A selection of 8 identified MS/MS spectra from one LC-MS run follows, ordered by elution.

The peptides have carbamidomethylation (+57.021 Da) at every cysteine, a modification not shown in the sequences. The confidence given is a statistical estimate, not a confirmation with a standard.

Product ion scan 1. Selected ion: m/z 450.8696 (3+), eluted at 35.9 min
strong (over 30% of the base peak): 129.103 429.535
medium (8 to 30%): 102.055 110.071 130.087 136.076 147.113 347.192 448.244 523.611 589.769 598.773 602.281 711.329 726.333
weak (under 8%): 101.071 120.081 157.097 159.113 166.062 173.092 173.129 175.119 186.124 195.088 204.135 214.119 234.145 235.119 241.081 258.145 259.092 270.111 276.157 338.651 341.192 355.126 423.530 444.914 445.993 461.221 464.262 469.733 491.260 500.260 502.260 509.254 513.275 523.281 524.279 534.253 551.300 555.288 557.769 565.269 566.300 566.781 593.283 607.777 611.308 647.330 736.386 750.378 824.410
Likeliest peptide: M(ox)GEYKDYTAEK
Posterior probability: 0.99
Lower-ranked matches: none
Mods: oxidation on M1
Error: +4.5 ppm
Matched intensity: 51%
Cleavages seen: 8 of 10
Peak labels: {"y1": 147.113, "y2": 276.157, "y3": 347.192, "y4": 448.244, "y5": 611.308, "y6": 726.333, "y8++": 509.254, "y10++": 602.281, "y1-H2O": 129.103, "y1-NH3": 130.087, "y2-H2O": 258.145, "y5-H2O": 593.283, "b3-CH4SO": 270.111, "p-CH4SO+++": 429.535, "imm E": 102.055, "imm Y": 136.076}

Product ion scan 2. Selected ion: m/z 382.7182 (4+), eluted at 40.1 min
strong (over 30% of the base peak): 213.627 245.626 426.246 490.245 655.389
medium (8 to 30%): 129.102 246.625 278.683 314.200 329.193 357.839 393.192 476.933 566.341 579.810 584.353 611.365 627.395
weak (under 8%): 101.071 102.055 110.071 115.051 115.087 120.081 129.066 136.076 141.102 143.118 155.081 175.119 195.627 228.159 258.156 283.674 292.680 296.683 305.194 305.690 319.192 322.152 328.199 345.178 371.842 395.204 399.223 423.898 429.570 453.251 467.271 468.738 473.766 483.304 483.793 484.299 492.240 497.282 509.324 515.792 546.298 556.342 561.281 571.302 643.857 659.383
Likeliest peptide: VAAKELEQLNREK
Posterior probability: 0.90
Lower-ranked matches: none
Mods: none
Error: +1.3 ppm
Matched intensity: 12%
Cleavages seen: 6 of 12
Peak labels: {"y4": 546.298, "y5": 659.383, "y9++": 579.810, "y10++": 643.857, "y10+++": 429.570, "y11+++": 453.251, "y12+++": 476.933, "y1-H2O": 129.102, "y9-NH3++": 571.302, "a2": 143.118, "imm Q": 101.071, "imm E": 102.055}
Apparently also in the isolation window: GGLRVTAPAM(ox)R/3 at m/z 382.21, with b2 115.051, y1 175.119, y2 322.152, y3 393.192, b5 483.304, y4 490.245, y5 561.281, b6 584.353, b7 655.389

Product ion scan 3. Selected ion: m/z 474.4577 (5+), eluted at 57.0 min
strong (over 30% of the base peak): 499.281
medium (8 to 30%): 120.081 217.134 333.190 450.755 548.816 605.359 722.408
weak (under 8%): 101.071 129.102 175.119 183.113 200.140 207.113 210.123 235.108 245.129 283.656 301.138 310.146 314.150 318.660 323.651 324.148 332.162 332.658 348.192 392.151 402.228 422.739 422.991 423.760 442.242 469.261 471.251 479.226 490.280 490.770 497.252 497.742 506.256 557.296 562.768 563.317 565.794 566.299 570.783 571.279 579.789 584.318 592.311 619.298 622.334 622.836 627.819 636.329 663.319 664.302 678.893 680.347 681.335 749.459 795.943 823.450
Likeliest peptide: (pyro)-QVKNNNPFSFLVPPKESQRR
Posterior probability: 0.99
Lower-ranked matches: none
Mods: cyclisation to pyroglutamate on the N-terminus
Error: +3.1 ppm
Matched intensity: 79%
Cleavages seen: 10 of 19
Peak labels: {"y1": 175.119, "y6++": 402.228, "y7++": 450.755, "y8++": 499.281, "y8+++": 333.190, "y9++": 548.816, "y10++": 605.359, "y11++": 678.893, "y12++": 722.408, "y13++": 795.943, "y14+++": 563.317, "b6": 681.335, "y7-NH3++": 442.242, "y8-H2O++": 490.280, "y8-NH3++": 490.770, "b6-H2O": 663.319, "b6-NH3": 664.302, "b6-H2O++": 332.162, "b6-NH3++": 332.658, "b9-H2O++": 497.742, "b10-H2O++": 571.279, "b11-H2O++": 627.819, "a2": 183.113, "internal FS-CO": 207.113, "internal PF-CO": 217.134, "internal FS": 235.108, "internal PF": 245.129, "internal SFL": 348.192, "internal PFSF": 479.226, "internal PFSFL": 592.311, "imm Q": 101.071, "imm F": 120.081}

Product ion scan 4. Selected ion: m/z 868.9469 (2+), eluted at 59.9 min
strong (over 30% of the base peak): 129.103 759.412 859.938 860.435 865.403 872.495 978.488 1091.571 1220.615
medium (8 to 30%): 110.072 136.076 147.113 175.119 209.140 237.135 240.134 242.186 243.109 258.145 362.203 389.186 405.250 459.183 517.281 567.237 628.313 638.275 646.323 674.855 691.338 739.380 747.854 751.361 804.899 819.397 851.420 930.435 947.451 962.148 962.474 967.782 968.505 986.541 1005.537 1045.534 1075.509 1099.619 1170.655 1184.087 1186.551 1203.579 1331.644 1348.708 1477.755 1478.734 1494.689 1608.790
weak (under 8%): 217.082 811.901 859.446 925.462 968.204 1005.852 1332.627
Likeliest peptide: KMEKELINLATMCR
Posterior probability: 0.99
Lower-ranked matches: none
Mods: only the fixed ones
Error: +0.5 ppm
Matched intensity: 62%
Cleavages seen: 11 of 13
Peak labels: {"y1": 175.119, "y4": 567.237, "y5": 638.275, "y6": 751.361, "y7": 865.403, "y8": 978.488, "y9": 1091.571, "y10": 1220.615, "y11": 1348.708, "y11++": 674.855, "y12": 1477.755, "y12++": 739.380, "y13": 1608.790, "y13++": 804.899, "b3": 389.186, "b4": 517.281, "b5": 646.323, "b6": 759.412, "b7": 872.495, "b8": 986.541, "b9": 1099.619, "b10": 1170.655, "y10-NH3": 1203.579, "b5-H2O": 628.313, "p-H2O++": 859.938, "p-NH3++": 860.435, "internal EK-H2O": 240.134, "internal EK": 258.145}

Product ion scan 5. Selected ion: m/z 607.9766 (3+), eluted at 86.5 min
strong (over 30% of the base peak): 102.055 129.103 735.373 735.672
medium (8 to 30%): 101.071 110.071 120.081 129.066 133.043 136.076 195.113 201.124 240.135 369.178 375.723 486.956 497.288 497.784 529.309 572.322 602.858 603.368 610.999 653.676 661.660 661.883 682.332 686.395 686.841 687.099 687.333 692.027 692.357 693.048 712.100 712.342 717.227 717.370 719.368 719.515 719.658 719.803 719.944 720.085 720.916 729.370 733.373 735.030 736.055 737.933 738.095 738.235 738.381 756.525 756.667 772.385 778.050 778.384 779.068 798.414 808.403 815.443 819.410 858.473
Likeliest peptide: SPYPFSQTVEAFAHLK
Posterior probability: 0.90
Lower-ranked matches: none
Mods: none
Error: -1.0 ppm
Matched intensity: 30%
Cleavages seen: 4 of 15
Peak labels: {"y6": 686.395, "y7": 815.443, "y10++": 572.322, "y14++": 819.410, "y1-H2O": 129.103, "y7-NH3": 798.414, "y13-NH3++": 729.370, "imm Q": 101.071, "imm E": 102.055, "imm H": 110.071, "imm F": 120.081, "imm Y": 136.076}

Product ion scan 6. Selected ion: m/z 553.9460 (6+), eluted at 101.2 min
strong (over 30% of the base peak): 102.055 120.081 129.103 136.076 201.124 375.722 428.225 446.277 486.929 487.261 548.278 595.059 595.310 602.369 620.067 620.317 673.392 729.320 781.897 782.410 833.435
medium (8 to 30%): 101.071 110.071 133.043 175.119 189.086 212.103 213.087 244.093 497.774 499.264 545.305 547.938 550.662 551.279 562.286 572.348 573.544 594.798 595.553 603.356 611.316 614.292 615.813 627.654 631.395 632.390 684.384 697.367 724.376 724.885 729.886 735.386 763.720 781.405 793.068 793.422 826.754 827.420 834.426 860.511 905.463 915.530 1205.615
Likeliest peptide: RVGDADDITSSLAHAHVDWRETDKAHIFR
Posterior probability: 0.90
Lower-ranked matches: none
Mods: none
Error: +1.0 ppm
Matched intensity: 27%
Cleavages seen: 10 of 28
Peak labels: {"y1": 175.119, "y11++": 729.886, "y11+++": 486.929, "y14++": 905.463, "y15+++": 627.654, "y19+++": 763.720, "b4": 428.225, "b5": 499.264, "b6": 614.292, "b7": 729.320, "b12++": 615.813, "internal GDA": 244.093, "imm E": 102.055, "imm H": 110.071, "imm F": 120.081, "y11+++ M+1": 487.261}

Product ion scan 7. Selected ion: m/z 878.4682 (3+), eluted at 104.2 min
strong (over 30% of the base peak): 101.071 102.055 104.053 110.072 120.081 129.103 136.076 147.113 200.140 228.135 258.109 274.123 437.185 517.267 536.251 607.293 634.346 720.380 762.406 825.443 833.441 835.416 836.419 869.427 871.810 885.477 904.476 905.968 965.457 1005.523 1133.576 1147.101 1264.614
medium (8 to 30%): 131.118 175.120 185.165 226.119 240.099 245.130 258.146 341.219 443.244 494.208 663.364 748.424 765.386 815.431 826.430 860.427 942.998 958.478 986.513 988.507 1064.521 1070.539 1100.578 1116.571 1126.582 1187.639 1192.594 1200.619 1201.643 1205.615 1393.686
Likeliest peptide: QVLPEVQHLLNAVQVEATFPDGTK
Posterior probability: 0.90
Lower-ranked matches: none
Mods: none
Error: -1.3 ppm
Matched intensity: 30%
Cleavages seen: 9 of 23
Peak labels: {"y1": 147.113, "y5": 517.267, "y7": 765.386, "y8": 836.419, "y9": 965.457, "y10": 1064.521, "y11": 1192.594, "y21++": 1147.101, "b2": 228.135, "b3": 341.219, "y1-H2O": 129.103, "b12-NH3++": 663.364, "a1": 101.071, "a2": 200.140, "imm E": 102.055, "imm H": 110.072, "imm F": 120.081}

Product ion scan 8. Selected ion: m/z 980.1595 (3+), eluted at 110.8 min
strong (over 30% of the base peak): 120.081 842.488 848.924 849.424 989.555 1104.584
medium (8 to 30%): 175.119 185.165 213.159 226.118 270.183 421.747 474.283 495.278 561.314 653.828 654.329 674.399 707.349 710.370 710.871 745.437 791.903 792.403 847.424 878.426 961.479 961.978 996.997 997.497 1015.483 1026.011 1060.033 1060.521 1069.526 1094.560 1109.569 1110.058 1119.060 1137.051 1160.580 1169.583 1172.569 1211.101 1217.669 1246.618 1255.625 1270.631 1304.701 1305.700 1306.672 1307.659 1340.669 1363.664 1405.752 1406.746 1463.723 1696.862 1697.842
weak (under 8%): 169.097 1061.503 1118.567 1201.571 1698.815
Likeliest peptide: VIGEPVASGLALDESWLWHPDFETAAK
Posterior probability: 0.90
Lower-ranked matches: none
Mods: none
Error: +0.6 ppm
Matched intensity: 17%
Cleavages seen: 8 of 26
Peak labels: {"y8": 878.426, "y9": 1015.483, "y10": 1201.571, "y21++": 1172.569, "y23++": 1270.631, "y25++": 1363.664, "b2": 213.159, "b3": 270.183, "b21++": 1137.051, "y14-H2O": 1698.815, "a2": 185.165, "imm F": 120.081}
Apparently also in the isolation window: LRHNIGQTSSPDIYNPQAGSVTTATSLDFPALSWLR/4 at m/z 979.25, with y1 175.119, y3 474.283, y4 561.314, y5 674.399, y6 745.437, y7 842.488, y8 989.555, y9 1104.584, y10 1217.669, y11 1304.701, y12 1405.752

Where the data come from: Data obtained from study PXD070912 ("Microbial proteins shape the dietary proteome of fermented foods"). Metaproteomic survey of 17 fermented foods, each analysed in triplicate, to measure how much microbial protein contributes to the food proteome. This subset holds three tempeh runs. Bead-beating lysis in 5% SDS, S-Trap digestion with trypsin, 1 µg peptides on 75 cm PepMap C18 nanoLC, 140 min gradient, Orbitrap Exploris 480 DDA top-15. Experimental condition: material: tempeh; extract: SDS lysate, S-Trap tryptic peptides. The protease used was trypsin. Data were collected with HCD fragmentation on Orbitrap Exploris 480.